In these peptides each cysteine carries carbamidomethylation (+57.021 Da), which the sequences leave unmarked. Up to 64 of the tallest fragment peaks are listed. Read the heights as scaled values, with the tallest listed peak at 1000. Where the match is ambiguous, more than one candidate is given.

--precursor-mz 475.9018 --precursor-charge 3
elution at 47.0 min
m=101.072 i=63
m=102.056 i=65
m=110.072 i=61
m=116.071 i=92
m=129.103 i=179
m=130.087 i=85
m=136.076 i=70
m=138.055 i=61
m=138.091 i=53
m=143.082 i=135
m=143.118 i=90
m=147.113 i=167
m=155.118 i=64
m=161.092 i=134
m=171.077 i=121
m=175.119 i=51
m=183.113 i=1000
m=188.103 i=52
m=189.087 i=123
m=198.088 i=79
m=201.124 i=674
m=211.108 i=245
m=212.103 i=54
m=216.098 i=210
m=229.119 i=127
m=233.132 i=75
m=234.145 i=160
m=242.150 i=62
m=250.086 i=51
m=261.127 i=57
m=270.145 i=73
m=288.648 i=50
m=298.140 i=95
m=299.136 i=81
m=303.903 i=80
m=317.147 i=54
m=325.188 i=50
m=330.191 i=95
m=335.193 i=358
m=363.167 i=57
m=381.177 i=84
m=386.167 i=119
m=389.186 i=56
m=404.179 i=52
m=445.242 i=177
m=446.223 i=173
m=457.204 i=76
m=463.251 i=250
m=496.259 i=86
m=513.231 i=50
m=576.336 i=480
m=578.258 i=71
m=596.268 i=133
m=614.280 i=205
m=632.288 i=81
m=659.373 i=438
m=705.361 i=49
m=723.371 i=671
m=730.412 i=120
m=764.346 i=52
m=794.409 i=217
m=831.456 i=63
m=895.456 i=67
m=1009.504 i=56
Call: EVSTNTAM(ox)IQTSK [99%]
Elemental formula: C57H100N16O24S; Theoretical neutral mass: 1424.6817 Da; Intensity explained: 70%; Precursor neutral mass: 1424.684 Da
Interpreted peaks:
m=101.072 i=63 "Q immonium"
m=102.056 i=65 "a1"
m=110.072 i=61 "?"
m=116.071 i=92 "?"
m=129.103 i=179 "y1-H2O"
m=130.087 i=85 "y1-NH3"
m=136.076 i=70 "?"
m=138.055 i=61 "?"
m=138.091 i=53 "?"
m=143.082 i=135 "?"
m=143.118 i=90 "?"
m=147.113 i=167 "y1"
m=155.118 i=64 "?"
m=161.092 i=134 "internal ST-CO"
m=171.077 i=121 "internal ST-H2O"
m=175.119 i=51 "?"
m=183.113 i=1000 "?"
m=188.103 i=52 "internal TN-CO"
m=189.087 i=123 "internal ST"
m=198.088 i=79 "internal TN-H2O"
m=201.124 i=674 "a2"
m=211.108 i=245 "b2-H2O"
m=212.103 i=54 "?"
m=216.098 i=210 "internal TN"
m=229.119 i=127 "b2"
m=233.132 i=75 "internal M(ox)I-CO"
m=234.145 i=160 "y2"
m=242.150 i=62 "internal IQ"
m=250.086 i=51 "?"
m=261.127 i=57 "internal M(ox)I"
m=270.145 i=73 "?"
m=288.648 i=50 "?"
m=298.140 i=95 "b3-H2O"
m=299.136 i=81 "internal TNT-H2O"
m=303.903 i=80 "?"
m=317.147 i=54 "internal TNT"
m=325.188 i=50 "?"
m=330.191 i=95 "?"
m=335.193 i=358 "y3"
m=363.167 i=57 "?"
m=381.177 i=84 "?"
m=386.167 i=119 "?"
m=389.186 i=56 "internal M(ox)IQ"
m=404.179 i=52 "internal STNT"
m=445.242 i=177 "y4-H2O"
m=446.223 i=173 "y4-NH3"
m=457.204 i=76 "?"
m=463.251 i=250 "y4"
m=496.259 i=86 "?"
m=513.231 i=50 "b5-H2O"
m=576.336 i=480 "y5"
m=578.258 i=71 "?"
m=596.268 i=133 "?"
m=614.280 i=205 "b6-H2O"
m=632.288 i=81 "b6"
m=659.373 i=438 "y6-CH4SO"
m=705.361 i=49 "y6-H2O"
m=723.371 i=671 "y6"
m=730.412 i=120 "y7-CH4SO"
m=764.346 i=52 "?"
m=794.409 i=217 "y7"
m=831.456 i=63 "y8-CH4SO"
m=895.456 i=67 "y8"
m=1009.504 i=56 "y9"

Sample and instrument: Taxonomy: Homo sapiens. Recorded for this sample: material: stimulated saliva; extract: LysC and trypsin digest; method: nano-LC C18 reversed phase, Q Exactive HF, top12 DDA HCD. Digested with trypsin. For these spectra the fragmentation method was HCD.